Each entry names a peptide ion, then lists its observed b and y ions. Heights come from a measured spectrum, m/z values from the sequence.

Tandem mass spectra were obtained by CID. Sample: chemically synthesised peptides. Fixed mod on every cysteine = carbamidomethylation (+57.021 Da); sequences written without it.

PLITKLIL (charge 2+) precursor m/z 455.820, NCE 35
132.10	2	y1
211.14	50	b2
245.19	9	y2
324.23	22	b3
333.73	4	b6++
358.27	1	y3
390.27	46	b7++
407.29	3	y7++
425.28	7	b4
486.36	6	y4
553.37	7	b5
587.41	34	y5
666.45	16	b6
700.50	100	y6
779.54	20	b7
813.58	13	y7

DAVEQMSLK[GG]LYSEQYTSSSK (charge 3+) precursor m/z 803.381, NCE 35
255.13	1	y5++
286.14	7	b3
321.18	4	y3
400.69	3	y7++
408.21	11	y4
415.18	5	b4
465.21	1	y8++
508.73	3	y9++
509.26	16	y5
543.24	4	b5
590.26	14	y10++
615.31	9	b10++
646.80	10	y11++
672.32	20	y6
674.28	17	b6
696.85	9	b11++
740.36	11	b12++
761.31	11	b7
767.87	20	y12++
824.41	8	y13++
867.93	26	y14++
868.91	13	b14++
874.40	11	b8
929.42	14	y8
933.45	11	y15++
950.44	14	b15++
997.48	17	y16++
1000.97	9	b16++
1016.45	36	y9
1044.48	8	b17++
1062.00	100	y17++
1088.00	4	b18++
1111.54	35	y18++
1116.54	9	b9
1131.52	5	b19++
1147.05	1	y19++
1179.52	12	y10
1229.62	7	b10
1292.60	5	y11
1392.68	3	b11

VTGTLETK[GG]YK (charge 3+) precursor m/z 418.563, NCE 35
147.11	2	y1
201.12	25	b2
276.66	1	y3++
310.18	29	y2
327.18	19	y4++
359.19	2	b4
391.71	2	y5++
448.25	5	y6++
472.28	12	b5
498.77	4	y7++
527.28	100	y8++
552.31	7	y3
554.29	2	b9++
577.81	34	y9++
601.32	6	b6
653.36	16	y4
702.37	1	b7
782.40	3	y5

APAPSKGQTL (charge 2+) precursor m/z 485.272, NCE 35
169.10	24	b2
233.15	7	y2
240.13	30	b3
337.19	1	b4
365.71	21	y7++
401.23	34	y8++
419.72	9	b9++
424.22	1	b5
449.75	67	y9++
546.32	2	y5
552.31	4	b6
633.36	6	y6
730.41	100	y7
737.39	11	b8
801.45	35	y8
838.44	4	b9

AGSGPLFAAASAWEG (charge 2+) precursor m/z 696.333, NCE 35
391.16	35	y3
462.20	19	y4
483.26	19	b6
549.23	73	y5
620.27	50	y6
630.32	92	b7
701.36	19	b8
762.34	58	y8
772.40	50	b9
843.44	100	b10
909.41	19	y9
930.47	50	b11
1001.51	69	b12
1119.55	4	y11
1176.57	8	y12
1187.58	81	b13

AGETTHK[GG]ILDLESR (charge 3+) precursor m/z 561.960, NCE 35
252.64	1	y4++
258.11	5	b3
262.15	21	y2
359.16	4	b4
366.70	6	y6++
391.19	24	y3
420.20	7	b7++
423.24	2	y7++
460.20	5	b5
476.75	75	b8++
504.28	41	y4
533.29	90	b9++
544.31	15	y8++
590.80	33	b10++
597.26	5	b6
612.84	13	y9++
619.30	100	y5
647.34	25	b11++
663.36	17	y10++
711.86	23	b12++
713.89	25	y11++
732.39	93	y6
755.38	2	b13++
778.41	20	y12++
806.92	18	y13++
839.40	4	b7
845.47	5	y7
952.48	8	b8
1065.57	1	b9

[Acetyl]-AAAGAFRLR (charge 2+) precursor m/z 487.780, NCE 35
175.12	64	y1
185.09	90	b2
256.13	67	b3
288.20	30	y2
296.19	6	y4++
313.15	94	b4
331.71	13	y5++
344.18	1	b7++
360.22	29	y6++
384.19	28	b5
395.74	60	y7++
400.72	4	b8++
431.26	78	y8++
444.30	8	y3
531.26	15	b6
591.37	30	y4
662.41	13	y5
687.36	70	b7
719.43	55	y6
790.47	12	y7
800.44	100	b8
861.51	3	y8

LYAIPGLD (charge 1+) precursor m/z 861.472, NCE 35
348.19	3	b3
401.20	100	y4
461.28	2	b4
514.29	5	y5
558.33	1	b5
585.32	2	y6
615.35	6	b6
728.43	28	b7

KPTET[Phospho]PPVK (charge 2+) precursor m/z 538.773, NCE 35
226.15	17	b2
343.23	2	y3
375.68	1	y6++
426.20	4	y7++
440.29	100	y4
456.25	4	b4
465.72	3	b8++
474.73	35	y8++
621.30	4	y5
637.26	16	b5
750.34	4	y6
851.39	18	y7
930.43	7	b8
948.44	21	y8